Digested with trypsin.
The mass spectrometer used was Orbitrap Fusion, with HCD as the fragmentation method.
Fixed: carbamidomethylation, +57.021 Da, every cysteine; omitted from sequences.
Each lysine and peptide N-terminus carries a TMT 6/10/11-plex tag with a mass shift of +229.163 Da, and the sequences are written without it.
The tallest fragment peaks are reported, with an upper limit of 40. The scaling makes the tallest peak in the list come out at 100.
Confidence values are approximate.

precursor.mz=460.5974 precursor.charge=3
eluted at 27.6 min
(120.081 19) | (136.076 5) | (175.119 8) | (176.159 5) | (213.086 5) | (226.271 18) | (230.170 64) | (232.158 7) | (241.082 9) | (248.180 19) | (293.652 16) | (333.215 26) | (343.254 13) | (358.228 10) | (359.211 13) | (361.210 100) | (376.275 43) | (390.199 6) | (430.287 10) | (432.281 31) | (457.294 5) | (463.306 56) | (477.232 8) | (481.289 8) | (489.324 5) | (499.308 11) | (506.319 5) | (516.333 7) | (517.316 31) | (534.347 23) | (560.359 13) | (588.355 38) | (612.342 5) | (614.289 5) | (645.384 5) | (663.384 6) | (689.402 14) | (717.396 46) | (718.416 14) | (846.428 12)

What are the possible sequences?
LSSAEEASK
Probability correct: 99%
Runners-up: nothing close

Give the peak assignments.
230.170  tag ion
232.158  y(2)++
343.254  b(1)
376.275  y(1)
430.287  b(2)
463.306  y(2)
489.324  a(3)
499.308  b(3)-H2O
516.333  y(3)-H2O
517.316  b(3)
534.347  y(3)
560.359  a(4)
588.355  b(4)
645.384  y(4)-H2O
663.384  y(4)
689.402  a(5)
717.396  b(5)
846.428  b(6)

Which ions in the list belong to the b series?
b1, b2, b3, b4, b5 and b6.